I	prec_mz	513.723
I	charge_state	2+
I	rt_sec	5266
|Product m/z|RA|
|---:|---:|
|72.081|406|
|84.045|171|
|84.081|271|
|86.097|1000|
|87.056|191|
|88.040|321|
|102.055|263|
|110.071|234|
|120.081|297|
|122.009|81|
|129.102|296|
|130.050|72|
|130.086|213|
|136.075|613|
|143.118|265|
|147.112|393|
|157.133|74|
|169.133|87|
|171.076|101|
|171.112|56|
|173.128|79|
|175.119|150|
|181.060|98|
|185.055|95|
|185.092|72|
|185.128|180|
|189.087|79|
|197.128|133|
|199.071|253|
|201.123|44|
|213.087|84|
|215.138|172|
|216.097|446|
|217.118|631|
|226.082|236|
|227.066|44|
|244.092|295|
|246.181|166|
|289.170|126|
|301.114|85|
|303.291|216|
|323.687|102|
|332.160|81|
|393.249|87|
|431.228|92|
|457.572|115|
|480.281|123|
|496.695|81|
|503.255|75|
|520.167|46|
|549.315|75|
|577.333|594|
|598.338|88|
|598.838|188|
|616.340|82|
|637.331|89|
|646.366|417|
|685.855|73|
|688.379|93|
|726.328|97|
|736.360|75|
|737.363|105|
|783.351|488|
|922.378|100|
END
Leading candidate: NEGC(mmts)PSFVK
Match confidence: 0.99
Other candidates: -
Modified residues: methylthio (MMTS) blocking on C4
Molecular formula: C43H67N11O14S2
Matched intensity: 44%
Bond coverage: 7 of 8
Neutral mass: 1025.431 Da
Residues the ladder does not order: N1-E2
Fragment ions: 577.333 y5, 783.351 y7, 216.097 a2, 72.081 immonium V, 147.112 y1, 120.081 immonium F, 129.102 y1-18, 244.092 b2, 84.081 immonium K-17, 102.055 immonium E, 226.082 b2-18, 130.086 y1-17, 87.056 a1, 84.045 immonium E-18, 246.181 y2, 289.170 y5^2+, 480.281 y4, 726.328 y6, 431.228 int. PSFV, 393.249 y3, 301.114 b3, 332.160 int. PSF, 227.066 b2-17

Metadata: The sample originates from Mus musculus. Experimental condition: strain: TSGFP trophoblast stem cell line; material: trophoblast stem cells; genotype: Tbl1x-3xFlag overexpression; treatment: PD0325901; dose: 3 µM; extract: anti-FLAG co-immunoprecipitation of nuclear extract, on-bead digest; method: Q Exactive HF. The proteins underwent trypsin digestion. MS2 fragmentation method: HCD.